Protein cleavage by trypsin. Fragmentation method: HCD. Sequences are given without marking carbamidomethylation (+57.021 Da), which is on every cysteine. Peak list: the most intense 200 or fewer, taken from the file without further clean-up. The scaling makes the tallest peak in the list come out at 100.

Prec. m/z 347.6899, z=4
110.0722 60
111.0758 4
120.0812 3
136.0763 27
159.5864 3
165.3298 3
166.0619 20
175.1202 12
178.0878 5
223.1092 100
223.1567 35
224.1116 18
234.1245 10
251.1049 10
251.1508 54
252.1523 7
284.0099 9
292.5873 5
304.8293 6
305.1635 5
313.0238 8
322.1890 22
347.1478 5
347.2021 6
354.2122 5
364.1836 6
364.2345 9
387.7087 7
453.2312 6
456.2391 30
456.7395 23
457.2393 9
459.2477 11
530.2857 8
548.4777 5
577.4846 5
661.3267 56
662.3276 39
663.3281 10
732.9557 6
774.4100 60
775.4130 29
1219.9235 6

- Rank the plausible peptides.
  ISYIHLMAHFR
Posterior probability: 99%

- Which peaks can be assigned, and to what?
  175.1202 is y1 +R, 322.1890 is y2 +F, 459.2477 is y3 +H, 530.2857 is y4 +A, 661.3267 is y5 +M, 774.4100 is y6 +L, 387.7087 is y6++, 456.2391 is y7++ +H, 223.1092 is internal SY-CO, 223.1567 is internal IH-CO, 251.1049 is internal SY, 251.1508 is internal IH, 364.2345 is internal IHL, 453.2312 is internal HLMA, 110.0722 is Imm-H, 120.0812 is Imm-F, 136.0763 is Imm-Y, 111.0758 is Imm-H iso1, 224.1116 is internal SY-CO iso1, 252.1523 is internal IH iso1, 456.7395 is y7++ iso1, 457.2393 is y7++ iso2, 662.3276 is y5 iso1, 663.3281 is y5 iso2, 775.4130 is y6 iso1

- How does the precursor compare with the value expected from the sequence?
  The theoretical m/z is 347.6880, which gives an error of +5.3 ppm.

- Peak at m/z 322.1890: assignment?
  At m/z 322.1890: y2, corresponding to the last 2 residues (FR), charge 1+.

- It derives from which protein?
  Ubiquitin-protein ligase E3B (UBE3B, Q7Z3V4), residues 877 to 887.